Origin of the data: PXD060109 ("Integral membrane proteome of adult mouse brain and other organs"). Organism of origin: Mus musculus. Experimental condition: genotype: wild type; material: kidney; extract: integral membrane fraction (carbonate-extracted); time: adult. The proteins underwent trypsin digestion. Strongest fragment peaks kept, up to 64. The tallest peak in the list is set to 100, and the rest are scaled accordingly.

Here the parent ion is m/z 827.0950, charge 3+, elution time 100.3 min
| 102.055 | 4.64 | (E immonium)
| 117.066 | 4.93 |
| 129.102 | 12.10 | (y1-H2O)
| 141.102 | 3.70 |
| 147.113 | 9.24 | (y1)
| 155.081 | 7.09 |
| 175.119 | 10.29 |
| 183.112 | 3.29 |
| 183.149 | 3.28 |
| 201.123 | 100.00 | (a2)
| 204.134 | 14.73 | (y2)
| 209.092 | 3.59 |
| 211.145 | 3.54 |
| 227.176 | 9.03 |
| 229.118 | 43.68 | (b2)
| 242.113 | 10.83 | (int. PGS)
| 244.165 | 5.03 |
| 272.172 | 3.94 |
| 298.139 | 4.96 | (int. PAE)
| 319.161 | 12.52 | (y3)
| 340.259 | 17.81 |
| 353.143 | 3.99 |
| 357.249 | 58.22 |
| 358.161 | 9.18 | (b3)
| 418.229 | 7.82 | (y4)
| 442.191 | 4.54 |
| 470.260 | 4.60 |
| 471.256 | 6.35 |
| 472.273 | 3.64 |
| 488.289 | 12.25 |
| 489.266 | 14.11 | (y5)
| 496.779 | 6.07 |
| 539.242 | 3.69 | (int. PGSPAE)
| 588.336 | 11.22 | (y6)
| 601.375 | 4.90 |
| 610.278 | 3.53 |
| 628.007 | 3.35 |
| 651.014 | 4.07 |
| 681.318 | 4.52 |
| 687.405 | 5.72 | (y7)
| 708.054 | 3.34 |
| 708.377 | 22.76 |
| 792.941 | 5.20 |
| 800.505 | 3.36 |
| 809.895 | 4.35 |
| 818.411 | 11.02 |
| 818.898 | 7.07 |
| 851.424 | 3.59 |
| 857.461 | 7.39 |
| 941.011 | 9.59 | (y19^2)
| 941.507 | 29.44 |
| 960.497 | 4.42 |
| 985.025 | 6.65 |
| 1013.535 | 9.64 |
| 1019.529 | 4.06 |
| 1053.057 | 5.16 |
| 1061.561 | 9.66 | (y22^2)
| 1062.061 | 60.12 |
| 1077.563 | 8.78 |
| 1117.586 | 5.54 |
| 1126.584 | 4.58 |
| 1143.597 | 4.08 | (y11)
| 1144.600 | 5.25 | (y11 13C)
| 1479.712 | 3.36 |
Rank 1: DIEPGSPAEAAGLKNNDLVVAVN(deam)GK [strong, 90%]
Mods: deamidation on N23
Formula: C106H175N29O39
Calculated mass: 2478.2602 Da
Precursor mass error: +1.2 ppm
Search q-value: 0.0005
Protein match: Na(+)/H(+) exchange regulatory cofactor NHE-RF3 (Pdzk1, Q9JIL4)
Location: 270-294
Species: Mus musculus
Measured neutral mass: 2478.263 Da
Order taken from the database: D1-I2, P4-S6, P7-K14, N15-L18